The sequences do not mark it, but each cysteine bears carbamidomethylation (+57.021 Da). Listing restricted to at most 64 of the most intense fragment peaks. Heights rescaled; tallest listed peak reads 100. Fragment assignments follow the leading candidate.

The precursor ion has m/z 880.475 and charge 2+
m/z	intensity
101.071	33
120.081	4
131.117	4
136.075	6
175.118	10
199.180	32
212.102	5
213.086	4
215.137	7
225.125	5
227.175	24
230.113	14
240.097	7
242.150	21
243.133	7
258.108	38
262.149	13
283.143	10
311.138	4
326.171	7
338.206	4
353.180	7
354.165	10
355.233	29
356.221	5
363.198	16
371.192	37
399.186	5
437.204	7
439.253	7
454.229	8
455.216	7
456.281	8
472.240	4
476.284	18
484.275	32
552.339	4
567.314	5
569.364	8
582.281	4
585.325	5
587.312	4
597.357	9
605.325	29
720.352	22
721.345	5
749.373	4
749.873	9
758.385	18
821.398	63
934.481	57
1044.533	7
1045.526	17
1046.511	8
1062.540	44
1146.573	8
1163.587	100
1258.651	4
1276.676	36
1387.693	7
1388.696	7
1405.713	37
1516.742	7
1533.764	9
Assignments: {"101.071": "imm. Q", "175.118": "y1+", "199.180": "a2+", "212.102": "TQ-H2O internal", "215.137": "LT internal", "225.125": "EL-H2O internal", "227.175": "b2+", "230.113": "TQ internal", "240.097": "QE-H2O internal", "242.150": "LQ internal", "243.133": "EL internal", "258.108": "QE internal", "262.149": "y2+", "338.206": "b3-NH3+", "353.180": "LQE-H2O internal", "355.233": "b3+", "363.198": "y3+", "371.192": "LQE internal", "456.281": "a4+", "472.240": "QELT internal", "476.284": "y4+", "484.275": "b4+", "569.364": "a5+", "587.312": "y5-H2O+", "597.357": "b5+", "605.325": "y5+", "720.352": "y6+", "758.385": "y13-H2O++", "821.398": "y7+", "934.481": "y8+", "1044.533": "y9-H2O+", "1062.540": "y9+", "1146.573": "y10-NH3+", "1163.587": "y10+", "1258.651": "y11-H2O+", "1276.676": "y11+", "1387.693": "y12-H2O+", "1388.696": "y12-NH3+", "1405.713": "y12+", "1516.742": "y13-NH3+", "1533.764": "y13+"}
Candidate: ILQELTQLTDELTSR (99%)
Mods: none; Formula: C75H130N20O28; Calculated mass: 1758.9363 Da; Intensity explained: 85%; Cleavages seen: 13 of 14; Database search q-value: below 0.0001; From protein: CD209 antigen-like protein B (Cd209b, Q8CJ91); Observed mass: 1758.935 Da; Stretches of unproven order: none

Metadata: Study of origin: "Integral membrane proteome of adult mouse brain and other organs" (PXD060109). The sample derives from Mus musculus. Membrane preparations extracted with 100 mM Na2CO3 pH 11, pellets solubilized in ComplexioLyte91, short SDS-PAGE, in-gel tryptic digestion; nanoLC C18 reversed-phase, LTQ Orbitrap XL (also Q Exactive HF-X), label-free quantification. Experimental condition: genotype: wild type; material: spleen; extract: integral membrane fraction (carbonate-extracted); time: adult. The protein sample was treated with trypsin for digestion.